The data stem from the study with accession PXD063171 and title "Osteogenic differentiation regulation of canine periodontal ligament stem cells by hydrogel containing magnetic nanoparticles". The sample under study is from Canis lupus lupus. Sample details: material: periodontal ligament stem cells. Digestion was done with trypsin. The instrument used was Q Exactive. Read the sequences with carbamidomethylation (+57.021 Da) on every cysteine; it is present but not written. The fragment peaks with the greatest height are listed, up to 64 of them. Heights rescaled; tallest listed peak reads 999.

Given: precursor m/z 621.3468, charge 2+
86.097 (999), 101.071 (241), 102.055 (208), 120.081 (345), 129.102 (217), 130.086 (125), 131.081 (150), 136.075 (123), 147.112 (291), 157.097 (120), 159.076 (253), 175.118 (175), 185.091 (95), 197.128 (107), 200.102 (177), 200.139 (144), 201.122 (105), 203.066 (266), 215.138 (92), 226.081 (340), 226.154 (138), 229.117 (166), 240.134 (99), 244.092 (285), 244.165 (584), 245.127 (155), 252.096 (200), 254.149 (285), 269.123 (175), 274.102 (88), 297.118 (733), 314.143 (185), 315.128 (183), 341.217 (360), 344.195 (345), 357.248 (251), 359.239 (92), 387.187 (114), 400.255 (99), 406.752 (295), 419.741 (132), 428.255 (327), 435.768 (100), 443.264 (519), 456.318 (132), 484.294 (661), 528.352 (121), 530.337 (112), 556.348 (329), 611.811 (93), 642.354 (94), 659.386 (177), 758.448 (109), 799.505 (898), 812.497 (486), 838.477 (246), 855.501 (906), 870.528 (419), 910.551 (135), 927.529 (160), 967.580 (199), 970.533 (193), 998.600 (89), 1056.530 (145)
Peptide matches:
1) ENAQPFVVLPK (confidence 0.99)
Formula: C58H92N14O16; Cleavages seen: 7 of 10; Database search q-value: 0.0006; Order taken from the database: E1-N2, P5-V7
Matched peaks: 86.097 -> imm. L/I, 799.505 -> y7, 297.118 -> b3-H2O, 244.165 -> y2, 443.264 -> int PFVV, 344.195 -> int PFV, 120.081 -> imm. F, 226.081 -> b2-H2O, 556.348 -> int PFVVL, 147.112 -> y1, 244.092 -> b2, 357.248 -> y3, 101.071 -> imm. Q, 129.102 -> y1-H2O, 102.055 -> a1, 314.143 -> int NAQ, 315.128 -> b3, 226.154 -> y2-H2O, 456.318 -> y4, 130.086 -> y1-NH3, 400.255 -> y7 2+, 998.600 -> y9